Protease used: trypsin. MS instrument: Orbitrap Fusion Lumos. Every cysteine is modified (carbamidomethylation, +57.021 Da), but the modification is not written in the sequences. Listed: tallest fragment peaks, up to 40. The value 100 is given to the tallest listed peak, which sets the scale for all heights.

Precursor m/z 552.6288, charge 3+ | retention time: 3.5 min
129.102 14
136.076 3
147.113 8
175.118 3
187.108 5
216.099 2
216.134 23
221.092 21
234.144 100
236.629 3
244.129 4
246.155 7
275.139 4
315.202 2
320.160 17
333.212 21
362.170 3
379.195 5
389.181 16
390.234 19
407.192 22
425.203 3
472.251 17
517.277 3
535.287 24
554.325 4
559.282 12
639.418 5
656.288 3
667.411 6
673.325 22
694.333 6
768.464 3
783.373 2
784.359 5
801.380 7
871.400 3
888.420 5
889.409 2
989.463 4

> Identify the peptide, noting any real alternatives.
KKEPAITSQNSPEAR (99%)

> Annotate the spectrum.
129.102 is b2++, 175.118 is y1+, 236.629 is y4++, 246.155 is y2+, 472.251 is y4+, 554.325 is b5+, 559.282 is y5+, 639.418 is a6+, 667.411 is b6+, 673.325 is y6+, 768.464 is b7+, 783.373 is y7-H2O+, 784.359 is y7-NH3+, 801.380 is y7+, 888.420 is y8+, 989.463 is y9+